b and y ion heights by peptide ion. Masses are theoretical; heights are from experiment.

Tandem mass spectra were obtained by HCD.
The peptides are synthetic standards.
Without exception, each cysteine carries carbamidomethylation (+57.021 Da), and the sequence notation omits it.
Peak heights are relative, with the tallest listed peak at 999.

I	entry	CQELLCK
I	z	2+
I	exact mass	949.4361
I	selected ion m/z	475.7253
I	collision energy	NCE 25
pk 147.11 235 = y1
pk 289.10 407 = b2
pk 307.14 559 = y2
pk 395.71 26 = y6²⁺
pk 418.14 244 = b3
pk 420.23 413 = y3
pk 531.22 186 = b4
pk 533.31 348 = y4
pk 662.35 999 = y5
pk 790.41 142 = y6
pk 804.34 36 = b6

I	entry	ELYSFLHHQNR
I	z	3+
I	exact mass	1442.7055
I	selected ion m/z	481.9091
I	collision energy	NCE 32
pk 175.12 75 = y1
pk 243.13 104 = b2
pk 277.64 111 = y4²⁺
pk 289.16 70 = y2
pk 346.17 583 = y5²⁺
pk 402.71 265 = y6²⁺
pk 417.22 241 = y3
pk 476.25 350 = y7²⁺
pk 519.77 999 = y8²⁺
pk 554.28 720 = y4
pk 601.30 563 = y9²⁺
pk 657.84 24 = y10²⁺
pk 691.34 378 = y5
pk 804.42 107 = y6
pk 951.49 28 = y7
pk 1038.52 14 = y8

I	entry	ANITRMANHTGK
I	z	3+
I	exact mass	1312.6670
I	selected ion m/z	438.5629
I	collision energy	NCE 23
pk 147.11 7 = y1
pk 186.09 309 = b2
pk 204.13 25 = y2
pk 221.62 15 = y4²⁺
pk 278.66 12 = b5²⁺
pk 299.17 31 = b3
pk 305.18 48 = y3
pk 379.68 9 = y7²⁺
pk 442.24 27 = y4
pk 457.73 48 = y8²⁺
pk 505.25 14 = b9²⁺
pk 508.26 587 = y9²⁺
pk 556.28 145 = y5
pk 564.80 999 = y10²⁺
pk 584.29 26 = b11²⁺
pk 621.82 458 = y11²⁺
pk 687.36 13 = b6
pk 758.36 18 = y7

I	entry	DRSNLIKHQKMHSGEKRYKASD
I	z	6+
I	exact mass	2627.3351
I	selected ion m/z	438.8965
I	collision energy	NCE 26
pk 134.04 246 = y1
pk 221.08 103 = y2
pk 272.14 137 = b2
pk 322.18 63 = b8³⁺
pk 359.17 189 = b3
pk 380.86 173 = y10³⁺
pk 426.55 66 = y11³⁺
pk 434.24 471 = y7²⁺
pk 470.23 90 = y12³⁺
pk 473.21 999 = b4
pk 496.93 84 = b12³⁺
pk 527.27 95 = y9²⁺
pk 570.79 240 = y10²⁺
pk 586.29 292 = b5
pk 601.30 521 = y15³⁺
pk 639.32 101 = y11²⁺
pk 644.00 180 = y16³⁺
pk 827.47 44 = b7

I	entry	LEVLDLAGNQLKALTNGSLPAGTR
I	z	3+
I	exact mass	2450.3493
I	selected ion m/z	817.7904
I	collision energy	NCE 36
pk 175.12 213 = y1
pk 243.13 999 = b2
pk 342.20 368 = b3
pk 501.28 510 = y5
pk 570.31 56 = b5
pk 701.39 44 = y7
pk 758.42 276 = y8
pk 872.46 307 = y9
pk 884.99 75 = y18²⁺
pk 973.51 428 = y10
pk 999.04 168 = y20²⁺
pk 1086.59 332 = y11
pk 1157.63 484 = y12
pk 1285.72 263 = y13
pk 1398.81 69 = y14

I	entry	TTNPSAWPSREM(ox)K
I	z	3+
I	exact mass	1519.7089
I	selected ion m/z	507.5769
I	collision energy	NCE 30
pk 147.11 100 = y1
pk 203.10 358 = b2
pk 212.10 106 = y3²⁺
pk 294.15 56 = y2
pk 317.15 19 = b3
pk 382.19 256 = y6²⁺
pk 475.23 105 = y7²⁺
pk 510.75 85 = y8²⁺
pk 554.27 200 = y9²⁺
pk 602.79 999 = y10²⁺
pk 659.81 412 = y11²⁺
pk 666.32 32 = y5
pk 710.34 91 = y12²⁺
pk 763.38 837 = y6
pk 949.46 210 = y7
pk 1020.49 149 = y8
pk 1107.53 93 = y9

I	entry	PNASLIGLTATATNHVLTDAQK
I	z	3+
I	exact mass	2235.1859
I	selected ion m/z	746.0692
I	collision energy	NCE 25
pk 147.11 115 = y1
pk 212.10 335 = b2
pk 283.14 255 = b3
pk 346.21 156 = y3
pk 370.17 145 = b4
pk 456.25 46 = y8²⁺
pk 483.26 287 = b5
pk 562.28 52 = y5
pk 596.34 292 = b6
pk 599.31 53 = y11²⁺
pk 675.37 171 = y6
pk 685.36 68 = y13²⁺
pk 731.89 71 = b15²⁺
pk 735.88 318 = y14²⁺
pk 774.44 88 = y7
pk 781.42 87 = b16²⁺
pk 792.42 152 = y15²⁺
pk 820.93 999 = y16²⁺
pk 877.48 586 = y17²⁺
pk 911.49 89 = y8
pk 934.02 307 = y18²⁺
pk 977.53 333 = y19²⁺
pk 1013.05 313 = y20²⁺
pk 1070.07 258 = y21²⁺
pk 1126.59 148 = y10
pk 1369.71 72 = y13

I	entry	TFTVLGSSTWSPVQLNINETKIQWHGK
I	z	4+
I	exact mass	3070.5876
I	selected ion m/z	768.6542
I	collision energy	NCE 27
pk 147.11 22 = y1
pk 204.13 13 = y2
pk 219.12 9 = y5³⁺
pk 249.12 69 = b2
pk 341.19 10 = y3
pk 350.17 34 = b3
pk 449.24 25 = b4
pk 499.28 8 = y8²⁺
pk 527.27 11 = y4
pk 562.32 23 = b5
pk 603.33 7 = y15³⁺
pk 619.34 9 = b6
pk 620.83 20 = y10²⁺
pk 635.68 150 = y16³⁺
pk 655.33 29 = y5
pk 664.69 60 = y17³⁺
pk 677.37 11 = y11²⁺
pk 706.38 13 = b7
pk 734.39 29 = y12²⁺
pk 760.40 44 = y19³⁺
pk 768.42 999 = y6
pk 790.93 44 = y13²⁺
pk 793.41 23 = b8
pk 854.96 81 = y14²⁺
pk 875.13 13 = y23³⁺
pk 894.46 17 = b9
pk 904.49 30 = y15²⁺
pk 953.02 199 = y16²⁺
pk 996.54 95 = y17²⁺
pk 997.56 64 = y8
pk 1089.58 40 = y18²⁺
pk 1255.64 13 = y22²⁺

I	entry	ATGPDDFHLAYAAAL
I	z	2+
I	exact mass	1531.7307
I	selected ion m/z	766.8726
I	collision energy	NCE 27
pk 132.10 389 = y1
pk 173.09 166 = b2
pk 203.14 895 = y2
pk 230.11 12 = b3
pk 274.18 174 = y3
pk 327.17 8 = b4
pk 345.21 75 = y4
pk 442.19 38 = b5
pk 477.72 65 = b9²⁺
pk 508.28 54 = y5
pk 513.24 142 = b10²⁺
pk 579.31 11 = y6
pk 594.77 582 = b11²⁺
pk 630.29 999 = b12²⁺
pk 652.32 92 = y12²⁺
pk 665.81 561 = b13²⁺
pk 680.83 23 = y13²⁺
pk 701.33 125 = b14²⁺
pk 704.29 9 = b7
pk 731.35 7 = y14²⁺
pk 829.46 24 = y8
pk 841.35 82 = b8
pk 954.43 214 = b9
pk 976.53 21 = y9
pk 1025.47 339 = b10
pk 1091.55 9 = y10
pk 1188.53 309 = b11
pk 1206.58 11 = y11
pk 1259.57 465 = b12
pk 1303.63 35 = y12
pk 1330.61 454 = b13
pk 1360.65 82 = y13
pk 1401.64 135 = b14

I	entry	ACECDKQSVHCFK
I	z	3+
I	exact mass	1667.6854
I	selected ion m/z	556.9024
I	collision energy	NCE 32
pk 147.11 158 = y1
pk 232.08 572 = b2
pk 294.18 188 = y2
pk 296.14 191 = y4²⁺
pk 361.12 75 = b3
pk 453.22 68 = y7²⁺
pk 454.21 542 = y3
pk 517.27 218 = y8²⁺
pk 574.78 135 = y9²⁺
pk 591.27 795 = y4
pk 636.18 41 = b5
pk 654.79 666 = y10²⁺
pk 690.34 193 = y5
pk 719.32 999 = y11²⁺
pk 764.27 35 = b6
pk 777.37 466 = y6
pk 799.33 580 = y12²⁺
pk 905.43 186 = y7
pk 979.36 75 = b8
pk 1033.52 89 = y8
pk 1078.43 38 = b9
pk 1148.55 85 = y9

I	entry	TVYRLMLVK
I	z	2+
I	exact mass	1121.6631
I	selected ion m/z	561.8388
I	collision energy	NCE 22
pk 147.11 999 = y1
pk 201.12 176 = b2
pk 246.18 317 = y2
pk 359.27 102 = y3
pk 439.25 179 = b7²⁺
pk 461.78 61 = y7²⁺
pk 488.79 60 = b8²⁺
pk 764.41 169 = b6
pk 877.50 553 = b7
pk 922.55 128 = y7
pk 976.56 843 = b8

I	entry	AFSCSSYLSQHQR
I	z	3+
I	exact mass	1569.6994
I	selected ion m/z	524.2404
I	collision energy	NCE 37
pk 175.12 247 = y1
pk 219.11 311 = b2
pk 303.18 227 = y2
pk 440.24 321 = y3
pk 553.27 106 = y9²⁺
pk 568.30 236 = y4
pk 655.33 999 = y5
pk 676.80 68 = y11²⁺
pk 768.41 749 = y6
pk 931.47 346 = y7
pk 1018.51 319 = y8
pk 1105.54 481 = y9

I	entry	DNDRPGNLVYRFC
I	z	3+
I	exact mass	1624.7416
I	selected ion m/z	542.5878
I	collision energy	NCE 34
pk 179.05 147 = y1
pk 230.08 41 = b2
pk 323.14 11 = y4²⁺
pk 326.12 88 = y2
pk 345.10 4 = b3
pk 372.68 12 = y5²⁺
pk 385.16 46 = b7²⁺
pk 441.71 67 = b8²⁺
pk 482.22 77 = y3
pk 501.21 50 = b4
pk 563.28 5 = y9²⁺
pk 641.33 63 = y10²⁺
pk 645.28 999 = y4
pk 650.82 16 = b11²⁺
pk 655.28 44 = b6
pk 698.84 131 = y11²⁺
pk 744.35 325 = y5
pk 755.86 19 = y12²⁺
pk 769.32 358 = b7
pk 857.43 35 = y6
pk 882.41 156 = b8
pk 981.47 10 = b9
pk 1028.50 5 = y8
pk 1125.55 10 = y9

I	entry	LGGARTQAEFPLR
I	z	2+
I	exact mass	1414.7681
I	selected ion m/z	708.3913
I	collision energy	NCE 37
pk 171.11 115 = b2
pk 175.12 974 = y1
pk 228.13 192 = b3
pk 288.20 49 = y2
pk 299.17 53 = b4
pk 378.21 35 = b8²⁺
pk 385.26 300 = y3
pk 442.73 72 = b9²⁺
pk 455.27 117 = b5
pk 516.27 22 = b10²⁺
pk 532.32 728 = y4
pk 556.32 61 = b6
pk 564.79 35 = b11²⁺
pk 623.34 46 = y11²⁺
pk 651.85 35 = y12²⁺
pk 661.37 148 = y5
pk 684.38 73 = b7
pk 732.40 325 = y6
pk 755.42 107 = b8
pk 860.46 273 = y7
pk 884.46 999 = b9
pk 961.51 444 = y8
pk 1031.53 486 = b10
pk 1128.58 41 = b11
pk 1241.66 160 = b12